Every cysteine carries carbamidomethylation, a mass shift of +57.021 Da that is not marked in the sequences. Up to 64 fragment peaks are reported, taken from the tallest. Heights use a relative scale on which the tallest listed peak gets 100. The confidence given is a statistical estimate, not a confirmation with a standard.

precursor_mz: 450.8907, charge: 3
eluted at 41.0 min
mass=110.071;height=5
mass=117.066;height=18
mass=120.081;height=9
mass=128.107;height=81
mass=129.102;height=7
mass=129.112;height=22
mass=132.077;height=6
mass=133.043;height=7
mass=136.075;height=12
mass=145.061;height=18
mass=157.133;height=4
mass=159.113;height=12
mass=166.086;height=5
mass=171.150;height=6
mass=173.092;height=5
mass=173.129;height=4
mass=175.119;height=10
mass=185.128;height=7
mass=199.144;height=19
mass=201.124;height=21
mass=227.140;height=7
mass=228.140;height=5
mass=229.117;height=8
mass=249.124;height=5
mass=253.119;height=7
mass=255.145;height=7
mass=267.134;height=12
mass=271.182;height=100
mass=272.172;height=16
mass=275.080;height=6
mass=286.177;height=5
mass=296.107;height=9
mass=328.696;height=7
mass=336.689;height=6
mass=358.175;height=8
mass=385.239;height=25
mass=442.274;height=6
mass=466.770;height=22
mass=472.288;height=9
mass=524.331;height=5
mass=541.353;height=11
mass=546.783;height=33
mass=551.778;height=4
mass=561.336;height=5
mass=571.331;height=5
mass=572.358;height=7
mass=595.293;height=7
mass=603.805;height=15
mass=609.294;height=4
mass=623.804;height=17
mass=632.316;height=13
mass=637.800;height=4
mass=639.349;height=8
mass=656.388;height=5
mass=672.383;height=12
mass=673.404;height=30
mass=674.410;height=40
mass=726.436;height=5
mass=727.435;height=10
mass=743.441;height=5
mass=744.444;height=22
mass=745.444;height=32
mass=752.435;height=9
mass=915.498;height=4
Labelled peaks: y1 +R (175.119), y2 +P (272.172), y4 +IR (541.353), y4++ (271.182), y5 +D (656.388), y5++ (328.696), y6++ +L (385.239), y7++ +Y (466.770), y8++ +C (546.783), y9++ +N (603.805), y10++ +G (632.316), b2 +SG (145.061), y2-NH3 (255.145), y4-NH3 (524.331), y6-NH3 (752.435), y7-NH3 (915.498), y9-NH3++ (595.293), y10-NH3++ (623.804), a2 (117.066), internal LD-CO (201.124), internal LD (229.117), internal NC (275.080), R immonium (129.112), C(cam) immonium (133.043), Y immonium (136.075)
Best candidate: SGNCYLDIRPR
Probability correct: 99%
Lower-ranked matches: none found
Mods: only the fixed ones
Formula: C56H91N19O18S
Precursor error: -0.6 ppm
Bond coverage: 9 of 10
Source protein: Fibrillin-1 (FBN1, P35555)
Position in protein: 1531-1541
Protein's organism: Homo sapiens
Order not shown by the fragments: I8-R9

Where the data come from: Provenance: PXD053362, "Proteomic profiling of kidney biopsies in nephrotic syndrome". The sample was prepared from Homo sapiens. Experimental condition: material: laser-microdissected kidney biopsy tissue (FFPE); clinical group: idiopathic nephrotic syndrome. Digested with trypsin. Run on Orbitrap Exploris 480, fragmented with HCD.